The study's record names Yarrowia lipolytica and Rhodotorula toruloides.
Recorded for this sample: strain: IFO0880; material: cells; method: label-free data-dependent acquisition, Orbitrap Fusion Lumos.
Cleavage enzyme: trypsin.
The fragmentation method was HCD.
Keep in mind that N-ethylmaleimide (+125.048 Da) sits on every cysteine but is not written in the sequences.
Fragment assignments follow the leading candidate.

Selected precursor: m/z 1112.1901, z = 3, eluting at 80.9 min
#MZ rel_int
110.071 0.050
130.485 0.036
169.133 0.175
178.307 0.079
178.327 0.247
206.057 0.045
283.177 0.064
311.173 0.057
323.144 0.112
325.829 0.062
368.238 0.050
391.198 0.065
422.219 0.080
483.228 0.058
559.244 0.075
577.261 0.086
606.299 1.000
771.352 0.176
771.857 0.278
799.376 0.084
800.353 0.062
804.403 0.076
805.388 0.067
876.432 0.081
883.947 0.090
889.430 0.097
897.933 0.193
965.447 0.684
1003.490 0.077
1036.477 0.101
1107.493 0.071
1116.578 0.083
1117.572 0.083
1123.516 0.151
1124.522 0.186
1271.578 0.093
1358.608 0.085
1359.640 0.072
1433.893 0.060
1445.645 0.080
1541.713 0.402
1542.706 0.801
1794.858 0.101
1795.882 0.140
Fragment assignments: 606.299 [y5], 965.447 [y8], 483.228 [y8 2+], 1036.477 [y9], 1123.516 [y10], 1541.713 [y14], 771.352 [y14 2+], 1794.858 [y17], 897.933 [y17 2+], 323.144 [b3], 422.219 [b4], 804.403 [b8], 1003.490 [b10], 1116.578 [b11], 799.376 [b16 2+], 311.173 [internal-GGPV], 577.261 [internal-PSSFSA], 110.071 [Imm-H], 771.857 [y14 2+ isotope], 1117.572 [b11 isotope], 1124.522 [y10 isotope]
Proposed sequence: GQHVGPLDAQLGM(ox)YGGPVPSSFSAPFDPYGNR
Certainty: fairly high
Runners-up: nothing close
Mods: oxidation on M13; Elemental formula: C149H216N40O46S; Theoretical neutral mass: 3333.5513 Da; Explained intensity: 60%; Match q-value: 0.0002; Precursor neutral mass: 3333.548 Da; Order taken from the database: G1-H3, G5-D8, A9-Q10, G12-G15, P17-V18, P19-F22, P25-D27, P28-R32